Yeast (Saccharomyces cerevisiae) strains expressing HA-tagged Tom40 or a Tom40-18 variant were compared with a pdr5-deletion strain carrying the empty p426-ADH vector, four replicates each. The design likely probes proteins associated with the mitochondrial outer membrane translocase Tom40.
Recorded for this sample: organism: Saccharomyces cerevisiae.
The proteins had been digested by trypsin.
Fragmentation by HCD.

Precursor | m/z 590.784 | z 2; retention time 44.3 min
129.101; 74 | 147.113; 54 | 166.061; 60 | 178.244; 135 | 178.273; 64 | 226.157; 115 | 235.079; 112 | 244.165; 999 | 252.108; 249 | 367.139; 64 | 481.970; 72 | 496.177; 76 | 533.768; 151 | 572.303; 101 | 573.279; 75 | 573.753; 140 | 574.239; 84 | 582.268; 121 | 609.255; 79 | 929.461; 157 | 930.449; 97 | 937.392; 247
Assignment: NHDEIVNDPK (99%)
Matched intensity: 78%; Observed mass: 1179.553 Da; Order taken from the database: V6-D8
Fragment annotation:
129.101; 74 (y1-H2O) | 147.113; 54 (y1) | 166.061; 60 (?) | 178.244; 135 (?) | 178.273; 64 (?) | 226.157; 115 (y2-H2O) | 235.079; 112 (b2-NH3) | 244.165; 999 (y2) | 252.108; 249 (b2) | 367.139; 64 (b3) | 481.970; 72 (?) | 496.177; 76 (b4) | 533.768; 151 (y9(2+)) | 572.303; 101 (y5) | 573.279; 75 (?) | 573.753; 140 (?) | 574.239; 84 (?) | 582.268; 121 (precursor-NH3(2+)) | 609.255; 79 (b5) | 929.461; 157 (y8) | 930.449; 97 (?) | 937.392; 247 (b8)